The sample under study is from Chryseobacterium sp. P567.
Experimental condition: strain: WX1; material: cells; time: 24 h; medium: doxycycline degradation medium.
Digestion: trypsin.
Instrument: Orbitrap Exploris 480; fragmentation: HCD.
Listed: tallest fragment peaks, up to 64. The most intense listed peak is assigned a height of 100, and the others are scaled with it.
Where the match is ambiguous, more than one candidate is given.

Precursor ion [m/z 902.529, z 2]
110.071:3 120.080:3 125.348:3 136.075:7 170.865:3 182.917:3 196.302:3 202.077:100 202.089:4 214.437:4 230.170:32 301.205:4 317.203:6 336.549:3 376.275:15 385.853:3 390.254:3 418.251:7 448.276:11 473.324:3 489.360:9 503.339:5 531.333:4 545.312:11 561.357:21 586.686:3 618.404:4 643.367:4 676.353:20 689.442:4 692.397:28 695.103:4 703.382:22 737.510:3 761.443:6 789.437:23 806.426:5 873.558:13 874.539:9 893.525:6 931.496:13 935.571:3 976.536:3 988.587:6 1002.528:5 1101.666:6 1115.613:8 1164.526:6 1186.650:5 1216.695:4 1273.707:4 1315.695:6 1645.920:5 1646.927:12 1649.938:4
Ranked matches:
#1 (+229.16)-STLGDIDALAELK(+229.16)	secure
Mods: a TMT 6/10/11-plex tag on the N-terminus and a TMT 6/10/11-plex tag on K13
Elemental formula: C74[13C]8H140N16[15N]2O26
Calculated monoisotopic mass: 1803.0395 Da
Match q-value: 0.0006
Peak identities: {"230.170": "whole tag", "317.203": "b1", "376.275": "y1", "390.254": "a2", "418.251": "b2", "489.360": "y2", "503.339": "a3", "531.333": "b3", "618.404": "y3", "689.442": "y4", "703.382": "b5", "873.558": "y6", "893.525": "precursor-H2O++", "931.496": "b7", "988.587": "y7", "1002.528": "b8", "1101.666": "y8", "1115.613": "b9", "1186.650": "b10", "1216.695": "y9", "1273.707": "y10", "1315.695": "b11"}